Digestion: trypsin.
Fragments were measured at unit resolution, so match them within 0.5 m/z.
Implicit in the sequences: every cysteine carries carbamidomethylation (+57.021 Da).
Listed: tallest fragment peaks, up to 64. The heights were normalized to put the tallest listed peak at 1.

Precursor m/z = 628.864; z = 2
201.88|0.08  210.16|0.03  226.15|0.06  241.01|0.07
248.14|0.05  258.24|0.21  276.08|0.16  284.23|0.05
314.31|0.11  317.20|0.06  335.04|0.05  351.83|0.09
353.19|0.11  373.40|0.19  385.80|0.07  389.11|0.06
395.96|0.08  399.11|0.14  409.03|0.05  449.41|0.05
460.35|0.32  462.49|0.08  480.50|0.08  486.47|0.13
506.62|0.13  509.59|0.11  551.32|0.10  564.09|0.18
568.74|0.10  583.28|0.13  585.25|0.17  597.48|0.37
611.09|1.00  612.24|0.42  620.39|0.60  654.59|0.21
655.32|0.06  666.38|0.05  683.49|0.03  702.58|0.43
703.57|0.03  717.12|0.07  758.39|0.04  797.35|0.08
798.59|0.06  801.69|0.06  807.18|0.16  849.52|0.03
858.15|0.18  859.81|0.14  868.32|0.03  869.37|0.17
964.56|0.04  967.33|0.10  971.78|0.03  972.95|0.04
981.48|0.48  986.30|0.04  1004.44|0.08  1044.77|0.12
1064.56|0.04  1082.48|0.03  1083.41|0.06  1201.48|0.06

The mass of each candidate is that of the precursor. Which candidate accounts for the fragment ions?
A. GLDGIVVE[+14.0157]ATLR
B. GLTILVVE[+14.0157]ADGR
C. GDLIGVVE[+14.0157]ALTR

Which one? C, GDLIGVVE[+14.0157]ALTR.

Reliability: probable
Identified fragments: 258.24 a3 or y2-H2O, 276.08 y2, 351.83 y6^2, 389.11 y3, 399.11 b4, 460.35 y4, 486.47 y9^2, 585.25 y5-H2O, 702.58 y6, 703.57 y6 iso1, 797.35 b8, 868.32 b9, 981.48 b10, 1064.56 b11-H2O, 1082.48 b11